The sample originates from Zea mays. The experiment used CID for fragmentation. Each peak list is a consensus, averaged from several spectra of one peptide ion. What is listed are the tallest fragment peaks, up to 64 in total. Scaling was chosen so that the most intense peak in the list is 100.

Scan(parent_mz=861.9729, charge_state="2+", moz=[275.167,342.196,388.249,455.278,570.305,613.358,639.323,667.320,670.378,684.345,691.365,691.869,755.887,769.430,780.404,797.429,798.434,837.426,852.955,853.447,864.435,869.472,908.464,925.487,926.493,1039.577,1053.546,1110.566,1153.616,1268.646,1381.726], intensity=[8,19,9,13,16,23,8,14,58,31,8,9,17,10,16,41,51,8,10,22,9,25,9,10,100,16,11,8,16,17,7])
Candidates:
1) VIELDNLGAQGPQLQK, secure
Modified residues: none | Formula: C75H127N21O25 | Share of listed intensity explained: 97% | Backbone bonds with an ion: 12 of 15
Annotated peaks:
275.167 y2
342.196 b3
388.249 y3
455.278 b4
570.305 b5
613.358 y5
667.320 b6-17
670.378 y6
684.345 b6
691.365 y13^2
691.869 y13^2+i
755.887 y14^2
769.430 a7
780.404 b7-17
797.429 b7
798.434 y7
837.426 b8-17
852.955 p-18^2
853.447 p-17^2
869.472 y8
908.464 b9-17
925.487 b9
926.493 y9
1039.577 y10
1053.546 b10
1110.566 b11
1153.616 y11
1268.646 y12
1381.726 y13